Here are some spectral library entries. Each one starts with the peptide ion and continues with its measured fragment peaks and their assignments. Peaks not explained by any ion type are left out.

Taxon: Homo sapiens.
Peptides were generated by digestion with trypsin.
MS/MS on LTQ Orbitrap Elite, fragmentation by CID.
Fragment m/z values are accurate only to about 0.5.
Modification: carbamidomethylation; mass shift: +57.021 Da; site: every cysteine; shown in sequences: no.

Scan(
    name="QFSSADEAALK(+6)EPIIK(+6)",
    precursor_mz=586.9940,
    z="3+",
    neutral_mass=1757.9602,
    data=[(346.10,8.12,"b3-NH3"),(426.92,6.34,"y7++"),(462.34,7.40,"y8++"),(476.34,12.17,"y4"),(495.42,30.74,"y14+++"),(497.87,23.05,"y9++"),(562.73,28.42,"y10++"),(578.12,15.08,"b11++"),(605.40,8.01,"y5"),(618.32,12.59,"b6-H2O"),(620.10,50.63,"y11++"),(633.58,14.20,"b12-H2O++"),(655.47,52.10,"y12++"),(698.98,44.70,"y13++"),(738.61,11.32,"b14-H2O++"),(739.54,15.47,"y6"),(742.70,100.00,"y14++"),(747.34,14.14,"b14++ or b7-H2O"),(795.21,11.99,"b15-H2O++"),(852.65,7.63,"y7"),(889.41,14.25,"b9-H2O"),(1002.52,16.59,"b10-H2O"),(1003.53,7.23,"b10-H2O M+1")]
)
ID confidence: 0.99

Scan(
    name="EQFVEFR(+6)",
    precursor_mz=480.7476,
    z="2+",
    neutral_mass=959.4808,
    data=[(240.02,11.32,"b2-H2O"),(328.18,39.67,"y2"),(352.16,8.47,"y5++"),(387.11,68.36,"b3-H2O"),(457.21,100.00,"y3"),(472.21,71.88,"precursor-H2O++"),(486.18,19.59,"b4-H2O"),(556.37,18.98,"y4"),(557.33,6.52,"y4 M+1"),(615.29,15.87,"b5-H2O"),(703.41,25.32,"y5"),(704.39,7.76,"y5 M+1")]
)
ID confidence: 0.99

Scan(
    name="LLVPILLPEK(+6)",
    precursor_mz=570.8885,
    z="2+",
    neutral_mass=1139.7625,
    data=[(199.27,10.22,"a2"),(227.08,24.55,"b2"),(326.19,19.08,"b3"),(379.17,3.91,"y3"),(408.46,16.41,"y7++"),(457.83,14.95,"y8++"),(492.41,4.76,"y4"),(514.38,3.88,"y9++"),(561.60,8.83,"precursor-H2O++"),(649.44,4.15,"b6"),(762.62,4.57,"b7"),(815.64,100.00,"y7"),(816.64,33.74,"y7 M+1"),(914.74,15.98,"y8"),(915.85,5.91,"y8 M+1")]
)
ID confidence: 0.99